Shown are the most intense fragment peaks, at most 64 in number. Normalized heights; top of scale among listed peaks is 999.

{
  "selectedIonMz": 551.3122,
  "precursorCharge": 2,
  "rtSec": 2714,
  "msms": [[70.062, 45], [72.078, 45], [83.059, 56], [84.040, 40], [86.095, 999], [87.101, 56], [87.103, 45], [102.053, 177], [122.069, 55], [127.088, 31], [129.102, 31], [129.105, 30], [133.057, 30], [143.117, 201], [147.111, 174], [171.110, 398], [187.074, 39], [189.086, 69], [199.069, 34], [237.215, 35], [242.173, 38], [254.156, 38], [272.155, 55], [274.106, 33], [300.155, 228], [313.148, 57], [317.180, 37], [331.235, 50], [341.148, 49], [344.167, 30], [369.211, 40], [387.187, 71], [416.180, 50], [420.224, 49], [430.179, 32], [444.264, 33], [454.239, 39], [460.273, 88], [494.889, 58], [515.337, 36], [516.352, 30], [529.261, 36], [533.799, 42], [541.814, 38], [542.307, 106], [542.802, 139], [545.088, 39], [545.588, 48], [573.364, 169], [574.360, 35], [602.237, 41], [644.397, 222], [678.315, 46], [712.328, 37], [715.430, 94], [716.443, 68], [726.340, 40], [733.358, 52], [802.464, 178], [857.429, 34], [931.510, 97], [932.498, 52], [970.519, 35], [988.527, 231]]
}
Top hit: LGESAAIEALK
Conf.: weak, 50%
Not ruled out: LGESAAIEAIK (weak, 50%)
Measured neutral mass: 1100.610 Da
Fragment annotation under the best match:
86.095	imm L/I
129.102	y1-H2O+
143.117	a2+
147.111	y1+
171.110	b2+
272.155	a3+
300.155	b3+
331.235	y3+
387.187	b4+
460.273	y4+
529.261	b6+
542.307	precursor-H2O++
542.802	precursor-NH3++
573.364	y5+
644.397	y6+
715.430	y7+
802.464	y8+
931.510	y9+
970.519	y10-H2O+
988.527	y10+

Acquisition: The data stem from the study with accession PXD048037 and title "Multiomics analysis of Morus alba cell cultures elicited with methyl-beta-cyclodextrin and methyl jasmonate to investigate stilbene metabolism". Taxon: Morus alba. Sample conditions: material: suspension culture cells; extract: total protein, phenol extraction, tryptic digest. The proteins had been digested by trypsin. Setup: 6550 iFunnel Q-TOF LC/MS, CID.